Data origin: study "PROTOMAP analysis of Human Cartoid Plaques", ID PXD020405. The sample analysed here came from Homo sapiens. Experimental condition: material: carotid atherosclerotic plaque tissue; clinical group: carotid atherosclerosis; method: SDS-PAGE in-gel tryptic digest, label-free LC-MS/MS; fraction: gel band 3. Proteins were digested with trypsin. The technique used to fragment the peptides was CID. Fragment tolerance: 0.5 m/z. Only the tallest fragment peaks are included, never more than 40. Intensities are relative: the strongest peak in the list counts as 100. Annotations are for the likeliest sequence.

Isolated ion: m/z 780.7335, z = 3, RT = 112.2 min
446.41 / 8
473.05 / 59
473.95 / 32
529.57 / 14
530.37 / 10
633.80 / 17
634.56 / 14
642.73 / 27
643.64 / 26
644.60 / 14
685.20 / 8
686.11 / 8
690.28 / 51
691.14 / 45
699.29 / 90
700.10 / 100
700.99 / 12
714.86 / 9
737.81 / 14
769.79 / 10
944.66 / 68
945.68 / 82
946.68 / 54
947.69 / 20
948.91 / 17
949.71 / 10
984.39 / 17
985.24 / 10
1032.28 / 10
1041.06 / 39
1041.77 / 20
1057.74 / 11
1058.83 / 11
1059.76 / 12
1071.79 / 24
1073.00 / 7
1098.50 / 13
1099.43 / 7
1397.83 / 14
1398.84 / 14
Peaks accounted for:
- y4, 446.41
- y8, 944.66
- y8++, 473.05
- y9, 1057.74
- y9++, 529.57
- b11++, 642.73
- b12++, 699.29
- b11-NH3++ or b11-H2O++, 633.80
Interpretation: SITC[Carbamidomethyl]IHGVWTQLPQC[Propionamide]VAIDK (confidence 0.30)
Observed mass: 2339.179 Da